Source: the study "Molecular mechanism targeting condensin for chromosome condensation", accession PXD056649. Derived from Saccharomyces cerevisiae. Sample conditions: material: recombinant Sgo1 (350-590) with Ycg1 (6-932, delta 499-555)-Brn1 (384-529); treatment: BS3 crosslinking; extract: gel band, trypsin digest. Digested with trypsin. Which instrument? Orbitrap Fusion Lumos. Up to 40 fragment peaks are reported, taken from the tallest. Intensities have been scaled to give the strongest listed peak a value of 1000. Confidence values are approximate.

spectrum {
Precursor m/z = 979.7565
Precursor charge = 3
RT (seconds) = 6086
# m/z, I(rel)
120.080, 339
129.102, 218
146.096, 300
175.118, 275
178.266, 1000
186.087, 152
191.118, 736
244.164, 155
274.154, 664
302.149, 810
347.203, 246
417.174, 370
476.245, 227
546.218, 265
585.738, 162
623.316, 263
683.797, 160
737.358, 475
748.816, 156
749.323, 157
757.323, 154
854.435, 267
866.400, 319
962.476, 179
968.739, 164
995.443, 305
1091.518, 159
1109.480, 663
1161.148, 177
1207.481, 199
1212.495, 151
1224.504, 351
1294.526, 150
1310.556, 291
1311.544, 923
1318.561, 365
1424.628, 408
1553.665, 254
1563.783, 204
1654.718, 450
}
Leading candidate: [+26.0157]-FQDEEQTEHLTELSDNEENFEATR - 0.75 / another sequence or form - 0.25
Fragment assignments: 175.118 = y1, 347.203 = y3, 476.245 = y4, 623.316 = y5, 737.358 = y6, 866.400 = y7, 995.443 = y8, 1109.480 = y9, 1224.504 = y10, 1311.544 = y11, 1424.628 = y12, 1553.665 = y13, 1654.718 = y14, 1318.561 = y22++, 302.149 = b2, 417.174 = b3, 546.218 = b4, 585.738 = b9++, 757.323 = b12++, 1207.481 = y10-NH3, 1294.526 = y11-NH3, 683.797 = b11-H2O++, 748.816 = b12-NH3++, 146.096 = a1, 274.154 = a2, 120.080 = imm(F), 749.323 = b12-NH3++ 13C